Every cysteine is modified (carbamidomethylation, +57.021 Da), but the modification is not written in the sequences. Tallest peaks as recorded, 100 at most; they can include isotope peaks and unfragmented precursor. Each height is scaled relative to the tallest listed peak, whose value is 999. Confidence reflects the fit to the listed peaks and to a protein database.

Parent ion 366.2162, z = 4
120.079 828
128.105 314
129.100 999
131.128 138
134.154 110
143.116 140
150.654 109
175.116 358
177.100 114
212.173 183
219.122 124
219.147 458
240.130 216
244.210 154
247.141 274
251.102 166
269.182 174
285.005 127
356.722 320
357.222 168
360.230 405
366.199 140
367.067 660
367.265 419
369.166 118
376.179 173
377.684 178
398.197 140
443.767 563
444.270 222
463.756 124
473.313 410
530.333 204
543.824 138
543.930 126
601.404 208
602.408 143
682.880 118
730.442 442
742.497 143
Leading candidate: FVESLGVEKIGKR 99%
PTMs: none
Chemical formula: C66H112N18O19
Theoretical neutral mass: 1460.8351 Da
Error: +0.4 ppm
Bonds covered: 8 of 12
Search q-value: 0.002
Observed mass: 1460.836 Da
Order taken from the database: F1-V2, S4-L5, G6-V7, G11-K12
Annotated peaks:
120.079: immonium F
175.116: y1
219.147: a2
247.141: b2
356.722: y6-H2O++
357.222: y6-H2O++ isotope
360.230: y3
376.179: b3
443.767: y8++
444.270: y8++ isotope
473.313: y4
543.824: y10++
601.404: y5
602.408: y5 isotope
730.442: y6

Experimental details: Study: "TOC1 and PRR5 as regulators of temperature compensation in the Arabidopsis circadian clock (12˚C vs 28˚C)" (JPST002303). Taxonomy: Arabidopsis thaliana. Enzyme: trypsin. Spectra were acquired by HCD fragmentation; the instrument was Orbitrap Exploris 480.